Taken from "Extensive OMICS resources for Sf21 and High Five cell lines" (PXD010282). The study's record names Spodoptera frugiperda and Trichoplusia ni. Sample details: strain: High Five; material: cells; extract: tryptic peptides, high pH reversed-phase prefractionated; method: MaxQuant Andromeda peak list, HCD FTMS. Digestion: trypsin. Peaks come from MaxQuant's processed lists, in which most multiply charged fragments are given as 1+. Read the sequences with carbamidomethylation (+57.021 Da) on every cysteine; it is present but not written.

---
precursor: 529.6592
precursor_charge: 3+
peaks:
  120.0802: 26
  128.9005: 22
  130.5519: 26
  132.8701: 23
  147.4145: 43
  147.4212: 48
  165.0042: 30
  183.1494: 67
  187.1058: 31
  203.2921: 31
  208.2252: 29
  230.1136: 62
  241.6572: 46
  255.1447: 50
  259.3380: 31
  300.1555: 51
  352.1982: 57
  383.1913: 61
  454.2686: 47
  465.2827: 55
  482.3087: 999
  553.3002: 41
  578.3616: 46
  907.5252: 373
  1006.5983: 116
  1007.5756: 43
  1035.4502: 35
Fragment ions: y4++ (241.6572), y2-NH3 (255.1447), b3 (352.1982), b8++ (454.2686), b4 (465.2827), y4 (482.3087), b5 (578.3616), b8 (907.5252), b9 (1006.5983)
Ranked matches: {"ITHILTIDVVPLPR": "90%"}
Modifications: none
Monoisotopic mass: 1585.9556 Da
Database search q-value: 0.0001
Order taken from the database: I1-H3, T6-D8, P11-R14